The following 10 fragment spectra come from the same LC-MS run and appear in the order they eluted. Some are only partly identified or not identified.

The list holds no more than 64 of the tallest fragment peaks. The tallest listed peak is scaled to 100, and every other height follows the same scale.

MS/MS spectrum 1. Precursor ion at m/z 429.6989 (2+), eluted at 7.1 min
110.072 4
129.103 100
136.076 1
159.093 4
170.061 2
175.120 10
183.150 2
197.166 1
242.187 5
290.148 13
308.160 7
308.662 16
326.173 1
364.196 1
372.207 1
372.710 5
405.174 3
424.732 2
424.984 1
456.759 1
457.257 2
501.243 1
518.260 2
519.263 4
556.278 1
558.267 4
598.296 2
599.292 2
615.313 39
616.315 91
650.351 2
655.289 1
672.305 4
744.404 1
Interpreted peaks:
290.148 → y2 +RD
501.243 → y5 +GGP
558.267 → y6 +G
672.305 → y7 +N
655.289 → y7-17
159.093 → immonium W
Peptide call: WNGGGPRD (confidence 0.90)
Modifications: none; Chemical formula: C36H51N13O12; Error: +6.1 ppm; Backbone bonds with an ion: 4 of 7; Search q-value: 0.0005

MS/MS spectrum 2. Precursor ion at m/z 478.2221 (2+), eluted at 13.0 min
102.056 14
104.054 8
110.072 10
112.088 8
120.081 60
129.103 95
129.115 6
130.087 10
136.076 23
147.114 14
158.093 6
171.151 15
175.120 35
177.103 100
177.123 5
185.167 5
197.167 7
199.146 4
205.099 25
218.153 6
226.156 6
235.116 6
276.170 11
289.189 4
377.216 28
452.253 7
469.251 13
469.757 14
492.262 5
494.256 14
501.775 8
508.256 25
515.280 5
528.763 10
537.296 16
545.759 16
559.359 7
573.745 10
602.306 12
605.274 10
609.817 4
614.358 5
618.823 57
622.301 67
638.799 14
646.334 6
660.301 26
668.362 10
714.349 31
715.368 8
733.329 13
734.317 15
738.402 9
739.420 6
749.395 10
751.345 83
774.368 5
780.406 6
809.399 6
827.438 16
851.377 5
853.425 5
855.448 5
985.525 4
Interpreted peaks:
175.120 → y1 +R
276.170 → y2 +T
377.216 → y3 +T
508.256 → y4 +M
622.301 → y5 +N
751.345 → y6 +E
205.099 → b2 +GF
158.093 → y1-17
605.274 → y5-17
733.329 → y6-18
734.317 → y6-17
177.103 → a2
102.056 → immonium E
104.054 → immonium M
112.088 → immonium R-17
120.081 → immonium F
129.115 → immonium R
Peptide call: GFENMTTR (confidence 0.99)
Modifications: none; Chemical formula: C39H62N12O14S; Error: +7.0 ppm; Backbone bonds with an ion: 6 of 7; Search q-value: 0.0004
Probably mixed in: KIFDYAAK/2 at m/z 478.27, with y1 147.114, y2 218.153, y3 289.189, y4 452.253, y6 714.349, y7 827.438

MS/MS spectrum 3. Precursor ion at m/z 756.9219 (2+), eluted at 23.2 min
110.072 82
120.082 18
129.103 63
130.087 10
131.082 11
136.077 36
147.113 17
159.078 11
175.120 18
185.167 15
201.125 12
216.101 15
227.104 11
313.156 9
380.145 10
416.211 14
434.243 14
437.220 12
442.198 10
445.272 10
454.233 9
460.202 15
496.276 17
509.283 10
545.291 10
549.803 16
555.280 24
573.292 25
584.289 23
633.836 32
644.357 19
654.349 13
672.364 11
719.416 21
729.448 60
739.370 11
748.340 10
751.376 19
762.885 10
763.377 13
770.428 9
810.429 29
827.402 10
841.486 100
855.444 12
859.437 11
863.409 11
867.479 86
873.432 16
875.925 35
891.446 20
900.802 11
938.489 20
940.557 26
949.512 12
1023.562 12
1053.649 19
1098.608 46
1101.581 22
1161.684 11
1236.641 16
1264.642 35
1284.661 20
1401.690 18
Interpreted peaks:
147.113 → y1 +K
841.486 → y8
940.557 → y9 +V
1053.649 → y10 +L
159.078 → b2 +TG
460.202 → b5 +ATE
573.292 → b6 +L
672.364 → b7 +V
129.103 → y1-18
130.087 → y1-17
313.156 → b4-18
442.198 → b5-18
555.280 → b6-18
654.349 → b7-18
131.082 → a2
Peptide call: TGATELVPVAEVAQK (confidence 0.90)
Modifications: none; Chemical formula: C66H113N17O23; Error: +6.4 ppm; Backbone bonds with an ion: 5 of 14; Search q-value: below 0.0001

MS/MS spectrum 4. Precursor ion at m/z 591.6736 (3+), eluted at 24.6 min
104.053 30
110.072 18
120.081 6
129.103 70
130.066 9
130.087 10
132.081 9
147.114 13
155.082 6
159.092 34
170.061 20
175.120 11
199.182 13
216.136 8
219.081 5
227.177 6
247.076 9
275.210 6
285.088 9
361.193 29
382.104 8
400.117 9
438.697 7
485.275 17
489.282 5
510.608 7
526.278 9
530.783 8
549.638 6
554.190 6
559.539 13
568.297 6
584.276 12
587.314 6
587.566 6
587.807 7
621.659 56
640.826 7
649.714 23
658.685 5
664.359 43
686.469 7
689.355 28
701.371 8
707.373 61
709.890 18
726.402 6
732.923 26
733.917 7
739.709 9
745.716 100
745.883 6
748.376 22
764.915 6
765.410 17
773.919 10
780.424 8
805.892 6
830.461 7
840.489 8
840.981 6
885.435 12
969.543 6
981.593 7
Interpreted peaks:
175.120 → y1 +R
748.376 → y7
885.435 → y8 +H
568.297 → y10(2+) +HL
709.890 → y13(2+) +GLL
773.919 → y14(2+) +Q
830.461 → y15(2+) +L
227.177 → b2 +IL
701.371 → y13-17(2+)
765.410 → y14-17(2+)
199.182 → a2
110.072 → immonium H
Peptide call: ILQGLLHLHPYAGNAR (confidence 0.90)
Modifications: none; Chemical formula: C81H129N25O20; Error: +8.1 ppm; Backbone bonds with an ion: 7 of 15; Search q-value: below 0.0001

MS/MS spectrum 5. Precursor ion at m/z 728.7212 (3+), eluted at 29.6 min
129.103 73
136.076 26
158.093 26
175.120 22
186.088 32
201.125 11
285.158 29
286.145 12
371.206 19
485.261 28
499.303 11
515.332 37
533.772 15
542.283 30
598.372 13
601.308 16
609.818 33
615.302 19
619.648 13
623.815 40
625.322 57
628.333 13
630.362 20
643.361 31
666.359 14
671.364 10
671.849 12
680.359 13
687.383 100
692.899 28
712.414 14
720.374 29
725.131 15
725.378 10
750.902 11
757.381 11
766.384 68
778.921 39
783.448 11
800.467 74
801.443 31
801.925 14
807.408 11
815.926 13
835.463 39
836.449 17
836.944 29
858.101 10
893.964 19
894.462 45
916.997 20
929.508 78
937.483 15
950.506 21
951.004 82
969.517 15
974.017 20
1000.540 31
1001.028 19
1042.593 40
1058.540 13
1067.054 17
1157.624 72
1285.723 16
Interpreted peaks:
175.120 → y1 +R
836.449 → y15(2+)
893.964 → y16(2+) +D
950.506 → y17(2+) +L
186.088 → b2 +NA
285.158 → b3 +V
628.333 → y10-17(2+)
158.093 → a2
836.944 → y15(2+) iso1
Peptide call: NAVLDATGVAFNRLPMNPQR (confidence 0.90)
Modifications: none; Chemical formula: C94H154N30O28S; Error: +6.8 ppm; Backbone bonds with an ion: 5 of 19; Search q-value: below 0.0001
Probably mixed in: RVDKVNAGENYIGDVKDIELGDLVQR/4 at m/z 729.64, with b3 371.206, b4 499.303, y4 515.332, b5 598.372, y5 630.362, y6 687.383, b6 712.414, y7 800.467, y8 929.508, b9 969.517, y9 1042.593, y10 1157.624, y11 1285.723

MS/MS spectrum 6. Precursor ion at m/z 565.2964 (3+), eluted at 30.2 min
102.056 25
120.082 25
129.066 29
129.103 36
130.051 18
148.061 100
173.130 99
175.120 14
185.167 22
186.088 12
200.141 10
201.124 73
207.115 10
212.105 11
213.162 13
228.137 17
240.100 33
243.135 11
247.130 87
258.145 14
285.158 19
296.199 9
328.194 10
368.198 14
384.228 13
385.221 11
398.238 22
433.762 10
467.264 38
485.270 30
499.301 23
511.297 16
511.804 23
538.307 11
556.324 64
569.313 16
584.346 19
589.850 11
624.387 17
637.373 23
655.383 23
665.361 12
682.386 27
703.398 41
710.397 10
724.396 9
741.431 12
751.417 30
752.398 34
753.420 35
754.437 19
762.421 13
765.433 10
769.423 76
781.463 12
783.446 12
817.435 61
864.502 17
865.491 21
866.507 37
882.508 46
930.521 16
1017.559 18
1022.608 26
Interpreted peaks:
511.297 → y4
624.387 → y5 +L
753.420 → y6 +E
866.507 → y7 +L
433.762 → y7(2+)
1022.608 → y9 +GV
511.804 → y9(2+)
589.850 → y11(2+) +GV
129.103 → y1-18
240.100 → b2-18
102.056 → a1
Peptide call: EQEEGVGVLELLNHK (confidence 0.90)
Modifications: none; Chemical formula: C73H120N20O26; Error: -0.5 ppm; Backbone bonds with an ion: 6 of 14; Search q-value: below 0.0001

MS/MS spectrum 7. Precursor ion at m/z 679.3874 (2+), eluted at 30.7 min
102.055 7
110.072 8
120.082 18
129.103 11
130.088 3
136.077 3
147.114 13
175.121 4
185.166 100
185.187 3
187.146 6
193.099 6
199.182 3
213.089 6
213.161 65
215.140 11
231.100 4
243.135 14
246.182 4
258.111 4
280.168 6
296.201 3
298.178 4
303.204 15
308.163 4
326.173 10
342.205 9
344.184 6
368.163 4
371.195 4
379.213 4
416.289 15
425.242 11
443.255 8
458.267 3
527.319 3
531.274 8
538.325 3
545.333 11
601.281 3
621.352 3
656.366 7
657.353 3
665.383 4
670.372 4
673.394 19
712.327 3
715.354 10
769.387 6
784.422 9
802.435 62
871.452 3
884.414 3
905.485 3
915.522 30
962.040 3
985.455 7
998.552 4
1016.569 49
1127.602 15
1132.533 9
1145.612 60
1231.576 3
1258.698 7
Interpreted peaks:
147.114 → y1 +K
246.182 → y2 +V
303.204 → y3 +G
416.289 → y4 +L
545.333 → y5 +E
673.394 → y6 +Q
802.435 → y7 +E
915.522 → y8 +I
458.267 → y8(2+)
1016.569 → y9 +T
1145.612 → y10 +E
1258.698 → y11 +L
213.161 → b2 +VL
342.205 → b3 +E
443.255 → b4 +T
129.103 → y1-18
130.088 → y1-17
527.319 → y5-18
656.366 → y6-17
784.422 → y7-18
998.552 → y9-18
1127.602 → y10-18
425.242 → b4-18
538.325 → b5-18
185.166 → a2
187.146 → TI-28 internal
213.089 → ET-18 internal
215.140 → TI internal
231.100 → ET internal
243.135 → LE internal
258.111 → EQ internal
326.173 → LET-18 internal
344.184 → LET internal
371.195 → IEQ internal
102.055 → immonium E
Peptide call: VLETIEQELGVK (confidence 0.99)
Modifications: none; Chemical formula: C60H104N14O21; Error: +7.5 ppm; Backbone bonds with an ion: 11 of 11; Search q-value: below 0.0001
Probably mixed in: GYFLEPTVFTDTHPQMR/3 at m/z 680.33, with y1 175.121, b3 368.163, y4 531.274, y6 769.387, y7 884.414, y8 985.455, y9 1132.533

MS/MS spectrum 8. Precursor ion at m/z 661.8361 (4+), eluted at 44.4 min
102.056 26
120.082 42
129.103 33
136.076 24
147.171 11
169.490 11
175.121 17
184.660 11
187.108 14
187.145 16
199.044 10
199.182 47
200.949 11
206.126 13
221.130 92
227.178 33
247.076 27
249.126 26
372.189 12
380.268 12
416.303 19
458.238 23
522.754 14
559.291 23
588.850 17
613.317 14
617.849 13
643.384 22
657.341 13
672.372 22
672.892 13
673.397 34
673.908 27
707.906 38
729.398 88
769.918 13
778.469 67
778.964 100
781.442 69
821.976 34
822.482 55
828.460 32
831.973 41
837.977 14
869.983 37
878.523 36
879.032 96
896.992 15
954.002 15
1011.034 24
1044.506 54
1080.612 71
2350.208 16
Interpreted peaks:
175.121 → y1 +R
416.303 → y3 +LK
643.384 → y11(2+)
707.906 → y12(2+) +E
781.442 → y13(2+) +F
831.973 → y14(2+) +T
1011.034 → y17(2+) +DNE
247.076 → b2 +MD
657.341 → parent-18(4+)
102.056 → immonium E
120.082 → immonium F
136.076 → immonium Y
Peptide call: MDYTIDNETFETLAREIADLKR (confidence 0.90)
Modifications: none; Chemical formula: C114H182N30O40S; Error: +11.4 ppm; Backbone bonds with an ion: 8 of 21; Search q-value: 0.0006

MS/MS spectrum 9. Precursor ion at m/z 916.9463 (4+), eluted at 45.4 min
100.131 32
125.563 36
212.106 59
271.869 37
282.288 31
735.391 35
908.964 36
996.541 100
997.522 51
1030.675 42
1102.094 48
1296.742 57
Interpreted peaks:
1296.742 → y12
996.541 → y18(2+)
1102.094 → y20(2+) +PN
Peptide call: M[Oxidation]ENANEKNTNGENPNPDLEQIVFNLVLHGGNAR (confidence 0.60)

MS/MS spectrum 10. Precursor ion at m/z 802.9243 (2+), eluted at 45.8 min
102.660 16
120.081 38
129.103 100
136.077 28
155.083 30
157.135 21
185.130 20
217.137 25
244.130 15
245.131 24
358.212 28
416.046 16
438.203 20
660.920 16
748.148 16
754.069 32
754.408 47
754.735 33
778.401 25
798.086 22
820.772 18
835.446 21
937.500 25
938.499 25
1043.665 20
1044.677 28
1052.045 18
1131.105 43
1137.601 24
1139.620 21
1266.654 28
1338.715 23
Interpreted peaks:
937.500 → y8
1137.601 → y10 +TV
1266.654 → y11 +E
155.083 → b2 +GP
136.077 → immonium Y
938.499 → y8 iso1
Peptide call: GPLAETVYQMIGGLR (confidence 0.90)
Modifications: none; Chemical formula: C71H117N19O21S; Error: -3.2 ppm; Backbone bonds with an ion: 4 of 14; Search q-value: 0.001

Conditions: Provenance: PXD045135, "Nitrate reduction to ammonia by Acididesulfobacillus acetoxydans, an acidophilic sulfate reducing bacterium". Source organism: Acididesulfobacillus acetoxydans. Digested with trypsin. Note that the data were acquired on Orbitrap Exploris 480 with HCD fragmentation.